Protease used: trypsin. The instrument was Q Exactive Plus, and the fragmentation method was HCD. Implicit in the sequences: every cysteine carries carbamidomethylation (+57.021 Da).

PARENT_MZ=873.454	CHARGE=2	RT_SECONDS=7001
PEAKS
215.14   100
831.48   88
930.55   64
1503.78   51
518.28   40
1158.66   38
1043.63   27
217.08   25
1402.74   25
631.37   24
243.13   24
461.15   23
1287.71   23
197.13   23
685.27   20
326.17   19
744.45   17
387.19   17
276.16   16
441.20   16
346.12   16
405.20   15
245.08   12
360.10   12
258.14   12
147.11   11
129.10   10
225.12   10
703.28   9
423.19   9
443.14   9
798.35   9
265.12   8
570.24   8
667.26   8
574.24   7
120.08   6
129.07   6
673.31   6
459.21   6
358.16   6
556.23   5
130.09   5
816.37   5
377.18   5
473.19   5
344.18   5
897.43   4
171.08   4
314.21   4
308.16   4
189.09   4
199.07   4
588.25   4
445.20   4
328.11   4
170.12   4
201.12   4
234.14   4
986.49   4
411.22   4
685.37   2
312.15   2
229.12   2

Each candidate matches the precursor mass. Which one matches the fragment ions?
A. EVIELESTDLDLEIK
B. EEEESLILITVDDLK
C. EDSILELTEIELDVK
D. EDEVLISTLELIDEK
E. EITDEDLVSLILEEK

E; EITDEDLVSLILEEK. Matched b and y ions: 2 for A, 1 for B, 3 for C, 4 for D and 19 for E.

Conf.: 99%
Annotated peaks: 129.10 y1-18, 130.09 y1-17, 147.11 y1, 189.09 int. TD-28, 199.07 int. TD-18, 201.12 int. SL, 215.14 a2, 217.08 int. TD, 225.12 b2-18, 229.12 int. DL, 243.13 b2, 245.08 int. DE, 258.14 y2-18, 276.16 y2, 314.21 int. SLI, 326.17 b3-18, 328.11 int. TDE-18, 344.18 b3, 346.12 int. TDE, 358.16 int. EDL, 360.10 int. DED, 387.19 y3-18, 405.20 y3, 441.20 b4-18, 459.21 b4, 461.15 int. TDED, 473.19 int. DEDL, 518.28 y4, 570.24 b5-18, 588.25 b5, 631.37 y5, 685.27 b6-18, 703.28 b6, 744.45 y6, 798.35 b7-18, 816.37 b7, 831.48 y7, 897.43 b8-18, 930.55 y8, 1043.63 y9, 1158.66 y10, 1287.71 y11, 1402.74 y12, 1503.78 y13